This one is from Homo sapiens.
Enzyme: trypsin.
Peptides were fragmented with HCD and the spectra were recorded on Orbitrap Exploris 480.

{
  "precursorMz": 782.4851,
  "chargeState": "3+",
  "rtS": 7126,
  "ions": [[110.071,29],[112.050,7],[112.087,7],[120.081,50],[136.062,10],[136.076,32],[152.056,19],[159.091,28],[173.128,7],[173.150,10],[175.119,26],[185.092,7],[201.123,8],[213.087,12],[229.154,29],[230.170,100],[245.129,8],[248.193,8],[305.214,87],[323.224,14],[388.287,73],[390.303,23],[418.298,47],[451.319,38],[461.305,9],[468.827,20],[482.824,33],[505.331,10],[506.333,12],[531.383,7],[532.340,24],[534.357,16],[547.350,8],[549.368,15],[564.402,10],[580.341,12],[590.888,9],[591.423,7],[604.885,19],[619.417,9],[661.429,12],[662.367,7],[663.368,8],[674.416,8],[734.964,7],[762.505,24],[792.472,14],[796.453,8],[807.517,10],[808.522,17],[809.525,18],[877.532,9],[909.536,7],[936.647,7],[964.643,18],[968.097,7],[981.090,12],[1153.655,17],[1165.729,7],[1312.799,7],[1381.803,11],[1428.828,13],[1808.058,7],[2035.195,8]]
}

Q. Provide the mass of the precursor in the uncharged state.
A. Subtract 1.00728 from the m/z and multiply the result by 3: 2344.433 Da.

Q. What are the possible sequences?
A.
1. (tmtpro)-LNK(tmtpro)PFLFDTK(tmtpro)PL - firm, 99%

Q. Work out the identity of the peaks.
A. 229.154 is y(2), 762.505 is y(4), 877.532 is y(5), 1381.803 is y(9), 418.298 is b(1), 532.340 is b(2), 964.643 is b(3), 482.824 is b(3)^2, 604.885 is b(5)^2, 661.429 is b(6)^2, 734.964 is b(7)^2, 792.472 is b(8)^2, 390.303 is a(1), 936.647 is a(3), 796.453 is internal FDTK(tmtpro), 120.081 is Imm-F, 305.214 is intact tag

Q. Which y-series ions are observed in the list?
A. y2, y4, y5 and y9.

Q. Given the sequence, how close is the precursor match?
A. Using the theoretical m/z of 782.4853, one obtains an error of -0.2 ppm.